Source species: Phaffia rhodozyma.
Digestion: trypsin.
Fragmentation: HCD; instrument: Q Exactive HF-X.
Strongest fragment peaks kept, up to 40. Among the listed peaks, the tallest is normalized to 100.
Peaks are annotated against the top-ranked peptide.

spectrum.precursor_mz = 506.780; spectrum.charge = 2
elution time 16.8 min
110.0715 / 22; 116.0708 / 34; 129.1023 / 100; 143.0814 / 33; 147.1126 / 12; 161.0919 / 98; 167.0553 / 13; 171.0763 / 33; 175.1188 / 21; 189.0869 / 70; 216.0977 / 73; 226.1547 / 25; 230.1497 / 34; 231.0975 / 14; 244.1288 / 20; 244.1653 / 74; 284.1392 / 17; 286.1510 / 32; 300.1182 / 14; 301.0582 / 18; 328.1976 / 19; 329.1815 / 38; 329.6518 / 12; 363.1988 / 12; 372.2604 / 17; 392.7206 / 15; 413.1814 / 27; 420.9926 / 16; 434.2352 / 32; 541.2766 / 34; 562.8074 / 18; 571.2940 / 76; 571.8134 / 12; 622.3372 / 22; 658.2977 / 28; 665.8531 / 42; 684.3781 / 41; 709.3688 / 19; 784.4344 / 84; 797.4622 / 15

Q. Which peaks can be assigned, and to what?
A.
175.1188  y1 +R
363.1988  y3 +ST
434.2352  y4 +A
571.2940  y5 +H
286.1510  y5++
684.3781  y6 +I
797.4622  y7 +L
216.0977  b2 +TN
329.1815  b3 +L
110.0715  imm(H)

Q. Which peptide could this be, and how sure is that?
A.
- TNLIHASTR	high

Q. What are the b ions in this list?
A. b2 and b3.

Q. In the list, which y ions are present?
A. y1, y3, y4, y5, y6 and y7.